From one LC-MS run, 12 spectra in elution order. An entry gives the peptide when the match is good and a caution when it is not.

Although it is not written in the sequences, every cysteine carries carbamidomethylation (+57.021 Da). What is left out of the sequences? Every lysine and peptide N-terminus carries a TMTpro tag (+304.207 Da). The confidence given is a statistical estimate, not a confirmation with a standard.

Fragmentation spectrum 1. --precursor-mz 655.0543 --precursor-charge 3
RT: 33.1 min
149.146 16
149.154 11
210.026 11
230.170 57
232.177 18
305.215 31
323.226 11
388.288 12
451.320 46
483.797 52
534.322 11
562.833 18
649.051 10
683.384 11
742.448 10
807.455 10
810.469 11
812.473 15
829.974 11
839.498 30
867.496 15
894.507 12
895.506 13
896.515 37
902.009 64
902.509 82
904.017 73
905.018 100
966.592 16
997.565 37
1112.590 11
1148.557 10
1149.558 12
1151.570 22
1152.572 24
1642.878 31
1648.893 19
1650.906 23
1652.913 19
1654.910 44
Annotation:
451.320	y1 +K
742.448	y4 +SGF
839.498	y5 +P
896.515	y6 +G
997.565	y7 +T
1112.590	y8 +D
966.592	b3 +NKD
483.797	b3^2+
534.322	b4^2+ +T
562.833	b5^2+ +G
683.384	b8^2+ +PSG
649.051	parent-H2O^3+
305.215	tag ion
Assignment: NKDTGPSGFK [very strong, 99%]
Formula: C69[13C]21H146N16[15N]6O25
Matched intensity: 30%
Organism: Mus musculus
Stretches of unproven order: N1-K2, S7-G8

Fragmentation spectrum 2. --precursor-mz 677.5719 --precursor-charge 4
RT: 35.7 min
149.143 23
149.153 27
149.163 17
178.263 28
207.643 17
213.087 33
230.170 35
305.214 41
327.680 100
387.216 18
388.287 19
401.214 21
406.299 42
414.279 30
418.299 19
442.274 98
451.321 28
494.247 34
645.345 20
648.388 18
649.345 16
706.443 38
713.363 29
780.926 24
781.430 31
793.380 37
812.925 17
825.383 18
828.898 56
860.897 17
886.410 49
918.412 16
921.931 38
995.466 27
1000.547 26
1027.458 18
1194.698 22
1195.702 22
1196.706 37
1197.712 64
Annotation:
860.897	y14^2+
918.412	y15^2+ +D
1027.458	y17^2+ +FA
442.274	b1 +H
327.680	b3^2+ +PD
401.214	b4^2+ +F
494.247	b6^2+ +AD
828.898	y14-CH4SO^2+
886.410	y15-CH4SO^2+
995.466	y17-CH4SO^2+
414.279	a1
305.214	tag ion
Assignment: HPDFADACGLM[Oxidation]NNNIEEQRR [strong, 90%]
Formula: C105[13C]7H176N34[15N]2O38S2
Matched intensity: 40%
Organism: Mus musculus
Stretches of unproven order: P2-D3, A7-R20

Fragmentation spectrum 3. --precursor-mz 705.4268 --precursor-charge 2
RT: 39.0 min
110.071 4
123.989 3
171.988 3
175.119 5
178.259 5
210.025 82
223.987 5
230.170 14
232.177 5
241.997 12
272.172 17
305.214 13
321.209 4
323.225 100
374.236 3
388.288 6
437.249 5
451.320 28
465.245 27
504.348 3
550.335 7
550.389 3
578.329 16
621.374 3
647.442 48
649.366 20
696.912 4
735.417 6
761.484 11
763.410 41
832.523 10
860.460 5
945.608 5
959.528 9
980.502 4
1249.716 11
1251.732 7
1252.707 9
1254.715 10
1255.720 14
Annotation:
451.320	y1 +K
550.389	y2 +V
647.442	y3 +P
761.484	y4 +N
832.523	y5 +A
945.608	y6 +I
465.245	b1 +C
578.329	b2 +I
649.366	b3 +A
763.410	b4 +N
860.460	b5 +P
959.528	b6 +V
437.249	a1
550.335	a2
621.374	a3
735.417	a4
696.912	parent-NH3^2+
305.214	tag ion
Assignment: CIANPVK [very strong, 99%]
Formula: C50[13C]14H110N12[15N]4O16S
Matched intensity: 45%
Organism: Mus musculus
Stretches of unproven order: none

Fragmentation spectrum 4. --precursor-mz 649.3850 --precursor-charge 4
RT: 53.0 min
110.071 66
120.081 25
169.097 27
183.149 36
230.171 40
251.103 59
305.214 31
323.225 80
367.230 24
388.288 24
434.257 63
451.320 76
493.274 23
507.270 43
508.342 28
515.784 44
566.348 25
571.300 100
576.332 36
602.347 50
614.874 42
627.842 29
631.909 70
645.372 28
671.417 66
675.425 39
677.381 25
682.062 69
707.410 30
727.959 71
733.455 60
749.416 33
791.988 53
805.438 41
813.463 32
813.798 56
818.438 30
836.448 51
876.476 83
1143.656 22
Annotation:
451.320	y1 +K
508.342	y2 +G
733.455	y4 +PQ
367.230	y4^2+
631.909	y6^2+ +PK
675.425	y7^2+ +S
434.257	b1 +E
602.347	b3 +PA
749.416	b4 +F
836.448	b5 +S
818.438	b5-H2O
120.081	immonium F
305.214	tag ion
Assignment: EPAFSPALQSPKPQGK [very strong, 99%]
Formula: C100[13C]21H195N23[15N]6O32
Matched intensity: 32%
Organism: Mus musculus
Stretches of unproven order: P2-A3, P6-Q9, P11-K12, P13-Q14

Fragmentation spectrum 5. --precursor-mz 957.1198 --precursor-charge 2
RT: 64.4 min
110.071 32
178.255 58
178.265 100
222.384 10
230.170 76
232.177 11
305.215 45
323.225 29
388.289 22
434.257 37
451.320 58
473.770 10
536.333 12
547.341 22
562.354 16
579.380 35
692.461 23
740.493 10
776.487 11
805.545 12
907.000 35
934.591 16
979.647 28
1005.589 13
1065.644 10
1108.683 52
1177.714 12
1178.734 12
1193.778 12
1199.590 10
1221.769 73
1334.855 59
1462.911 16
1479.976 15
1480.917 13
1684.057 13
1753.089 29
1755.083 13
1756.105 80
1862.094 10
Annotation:
451.320	y1 +K
579.380	y2 +Q
692.461	y3 +I
805.545	y4 +L
934.591	y5 +E
1479.976	y7 +LK
740.493	y7^2+
434.257	b1 +E
547.341	b2 +L
979.647	b3 +K
1108.683	b4 +E
1221.769	b5 +L
1334.855	b6 +I
1462.911	b7 +Q
562.354	y2-NH3
1193.778	a5
305.215	tag ion
Assignment: ELKELIQK [strong, 95%]; alternatively ELKELLQK [very weak, 5%]
I/L variants: identical fragment masses.
Formula: C69[13C]21H156N14[15N]6O23
Matched intensity: 46%
Stretches of unproven order: none

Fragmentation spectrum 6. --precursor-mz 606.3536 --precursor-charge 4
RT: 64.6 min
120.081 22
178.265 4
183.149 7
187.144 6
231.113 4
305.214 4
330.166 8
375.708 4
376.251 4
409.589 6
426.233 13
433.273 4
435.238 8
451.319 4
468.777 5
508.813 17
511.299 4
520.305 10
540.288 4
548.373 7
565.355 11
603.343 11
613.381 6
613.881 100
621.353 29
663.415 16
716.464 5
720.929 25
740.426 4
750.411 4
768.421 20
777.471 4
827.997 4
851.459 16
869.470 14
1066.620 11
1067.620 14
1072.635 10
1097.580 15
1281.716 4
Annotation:
451.319	y1 +K
548.373	y2 +P
716.464	y4 +PA
508.813	y7^2+ +SGR
565.355	y8^2+ +I
613.881	y9^2+ +P
409.589	y9^3+
663.415	y10^2+ +V
720.929	y11^2+ +D
777.471	y12^2+ +I
827.997	y13^2+ +T
376.251	b1 +A
433.273	b2 +G
520.305	b3 +S
621.353	b4 +T
768.421	b5 +F
869.470	b6 +T
1097.580	b8 +ID
603.343	b4-H2O
750.411	b5-H2O
851.459	b6-H2O
740.426	a5
330.166	int TID
511.299	int PISGR
120.081	immonium F
305.214	tag ion
Assignment: AGSTFTIDVPISGRPAPK [very strong, 99%]
Formula: C97[13C]14H182N24[15N]4O31
Matched intensity: 79%
Organism: Mus musculus
Stretches of unproven order: S12-R14, P15-A16

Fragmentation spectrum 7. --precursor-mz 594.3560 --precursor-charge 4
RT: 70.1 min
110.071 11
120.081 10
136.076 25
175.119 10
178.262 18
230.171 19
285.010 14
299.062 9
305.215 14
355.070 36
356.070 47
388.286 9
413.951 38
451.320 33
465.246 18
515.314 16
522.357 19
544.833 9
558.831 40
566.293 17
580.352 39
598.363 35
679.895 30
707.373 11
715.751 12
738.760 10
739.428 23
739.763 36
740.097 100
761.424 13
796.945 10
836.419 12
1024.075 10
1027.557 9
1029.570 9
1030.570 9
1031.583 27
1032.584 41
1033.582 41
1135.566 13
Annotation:
175.119	y1 +R
413.951	y5^3+
465.246	b1 +C
707.373	b3 +IE
836.419	b4 +E
1135.566	b7 +AID
305.215	tag ion
Assignment: CIEEAIDKLSKR [strong, 90%]
Formula: C85[13C]21H183N21[15N]6O30S
Matched intensity: 13%
Stretches of unproven order: I2-E3, A5-D7, K8-K11

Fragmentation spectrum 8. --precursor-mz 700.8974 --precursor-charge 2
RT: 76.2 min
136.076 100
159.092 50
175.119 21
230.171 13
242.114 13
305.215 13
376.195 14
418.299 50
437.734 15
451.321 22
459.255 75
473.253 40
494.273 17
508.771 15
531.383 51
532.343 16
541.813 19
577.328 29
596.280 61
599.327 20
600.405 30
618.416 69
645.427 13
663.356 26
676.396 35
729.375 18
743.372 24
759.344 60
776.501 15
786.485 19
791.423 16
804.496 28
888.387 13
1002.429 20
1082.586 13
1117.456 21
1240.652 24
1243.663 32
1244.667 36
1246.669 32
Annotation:
175.119	y1 +R
494.273	y4 +AFT
305.215	tag ion
Assignment: AGFVVEAFTR [weak, 60%]; alternatively LLYAYNPSR [very weak, 10%]
Different peptides fit this precursor.

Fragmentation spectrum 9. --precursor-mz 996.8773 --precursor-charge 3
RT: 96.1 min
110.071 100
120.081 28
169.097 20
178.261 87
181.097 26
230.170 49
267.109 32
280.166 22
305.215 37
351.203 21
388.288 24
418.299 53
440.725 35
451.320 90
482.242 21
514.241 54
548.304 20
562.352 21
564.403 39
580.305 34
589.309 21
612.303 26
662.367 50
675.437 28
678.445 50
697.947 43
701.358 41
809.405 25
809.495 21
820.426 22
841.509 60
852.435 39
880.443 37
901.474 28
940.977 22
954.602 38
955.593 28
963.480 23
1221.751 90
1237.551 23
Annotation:
451.320	y1 +K
564.403	y2 +L
678.445	y3 +N
841.509	y4 +Y
954.602	y5 +L
1221.751	y8 +PAV
418.299	b1 +I
662.367	b3 +ED
809.405	b4 +M[Oxidation]
880.443	b5 +A
963.480	b6-CH4SO
169.097	int PA
267.109	int HE
110.071	immonium H
120.081	immonium F
305.215	tag ion
Assignment: IEDM[Oxidation]AM[Oxidation]LTFLHEPAVLYNLK [very strong, 99%]
Formula: C124[13C]14H220N26[15N]4O38S2
Matched intensity: 51%
Stretches of unproven order: E2-D3, M6-E12, P13-V15

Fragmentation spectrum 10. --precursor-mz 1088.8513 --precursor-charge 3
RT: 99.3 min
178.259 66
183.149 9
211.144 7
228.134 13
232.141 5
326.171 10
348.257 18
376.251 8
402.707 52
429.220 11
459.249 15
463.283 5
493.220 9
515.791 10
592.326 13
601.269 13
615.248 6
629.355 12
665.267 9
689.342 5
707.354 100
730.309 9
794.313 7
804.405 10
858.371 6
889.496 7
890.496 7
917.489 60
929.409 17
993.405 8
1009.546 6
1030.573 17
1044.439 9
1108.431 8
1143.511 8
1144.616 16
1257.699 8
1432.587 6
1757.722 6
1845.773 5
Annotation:
232.141	y2 +GR
493.220	y4 +NM[Oxidation]
665.267	y6 +GD
794.313	y7 +E
993.405	y9 +AQ
1108.431	y10 +D
376.251	b1 +A
463.283	b2 +S
592.326	b3 +E
707.354	b4 +D
804.405	b5 +P
917.489	b6 +L
1030.573	b7 +L
1144.616	b8 +N
1257.699	b9 +L
429.220	y4-CH4SO
601.269	y6-CH4SO
730.309	y7-CH4SO
858.371	y8-CH4SO
929.409	y9-CH4SO
1044.439	y10-CH4SO
689.342	b4-H2O
348.257	a1
889.496	a6
183.149	int PL-CO
211.144	int PL
228.134	int LN
326.171	int DPL
615.248	int PLDCE
890.496	a6 M+1
Assignment: ASEDPLLNLVSPLDCEVDAQEGDNM[Oxidation]GR [very strong, 99%]
Formula: C128[13C]7H219N35[15N]2O52S2
Matched intensity: 70%
Organism: Mus musculus
Stretches of unproven order: V10-V17, A19-Q20, G22-D23, N24-M25, G26-R27

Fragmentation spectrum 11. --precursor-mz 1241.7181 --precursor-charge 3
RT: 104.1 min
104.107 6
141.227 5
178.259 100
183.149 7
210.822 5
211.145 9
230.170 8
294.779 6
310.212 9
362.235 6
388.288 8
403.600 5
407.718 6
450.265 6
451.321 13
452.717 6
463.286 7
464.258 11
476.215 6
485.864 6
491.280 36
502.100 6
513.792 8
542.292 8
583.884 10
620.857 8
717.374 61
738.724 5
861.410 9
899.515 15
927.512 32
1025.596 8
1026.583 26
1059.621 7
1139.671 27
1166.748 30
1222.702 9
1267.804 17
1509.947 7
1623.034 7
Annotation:
451.321	y1 +K
1166.748	y4 +PWK
583.884	y4^2+
1267.804	y5 +T
1509.947	y7 +LE
1623.034	y8 +L
362.235	b1 +G
491.280	b2 +E
717.374	b4 +PE
927.512	b6 +PI
1026.583	b7 +V
1139.671	b8 +L
1222.702	b9-H2O
463.286	a2
899.515	a6
183.149	int PI-CO
211.145	int PI
310.212	int PIV
476.215	int PGTYG
Assignment: GEPEPIVLTPGTYGLSNALLETPWKK [strong, 90%]
Formula: C154[13C]21H279N33[15N]6O48
Matched intensity: 59%
Organism: Mus musculus
Stretches of unproven order: P3-E4, P5-I6, T9-A18, L20-E21, P23-K25

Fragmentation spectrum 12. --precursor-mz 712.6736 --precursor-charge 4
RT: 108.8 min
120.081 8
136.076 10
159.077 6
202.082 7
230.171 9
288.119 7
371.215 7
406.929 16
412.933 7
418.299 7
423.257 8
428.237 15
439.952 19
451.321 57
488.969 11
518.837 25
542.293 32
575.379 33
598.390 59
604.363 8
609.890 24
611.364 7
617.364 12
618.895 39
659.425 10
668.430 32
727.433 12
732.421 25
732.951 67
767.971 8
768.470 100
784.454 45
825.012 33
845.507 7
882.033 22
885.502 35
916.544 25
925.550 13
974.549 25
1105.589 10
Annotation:
451.321	y1 +K
598.390	y2 +F
727.433	y3 +E
784.454	y4 +G
885.502	y5 +T
604.363	b3 +AVE
518.837	b4^2+ +K
575.379	b5^2+ +L
618.895	b6^2+ +S
668.430	b7^2+ +V
732.951	b8^2+ +E
768.470	b9^2+ +A
825.012	b10^2+ +L
882.033	b11^2+ +N
925.550	b12^2+ +S
609.890	b6-H2O^2+
659.425	b7-H2O^2+
916.544	b12-H2O^2+
159.077	int TG
202.082	int NS
288.119	int TGE
120.081	immonium F
Assignment: AVEKLSVEALNSLTGEFK [very strong, 99%]
Formula: C110[13C]21H218N24[15N]6O38
Matched intensity: 74%
Organism: Mus musculus
Stretches of unproven order: A1-E3

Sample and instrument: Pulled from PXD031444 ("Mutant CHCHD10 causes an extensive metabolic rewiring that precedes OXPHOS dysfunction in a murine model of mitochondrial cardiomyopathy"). The sample material stems from Mus musculus. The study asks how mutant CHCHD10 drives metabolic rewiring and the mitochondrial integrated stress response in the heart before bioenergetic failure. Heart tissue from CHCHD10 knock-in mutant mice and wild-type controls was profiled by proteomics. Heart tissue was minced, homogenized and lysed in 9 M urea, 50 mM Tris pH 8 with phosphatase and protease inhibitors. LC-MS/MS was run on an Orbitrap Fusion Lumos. Experimental condition: material: heart. Digestion of the proteins employed trypsin. The peptide ions were fragmented by HCD; the mass spectrometer was Orbitrap Fusion Lumos.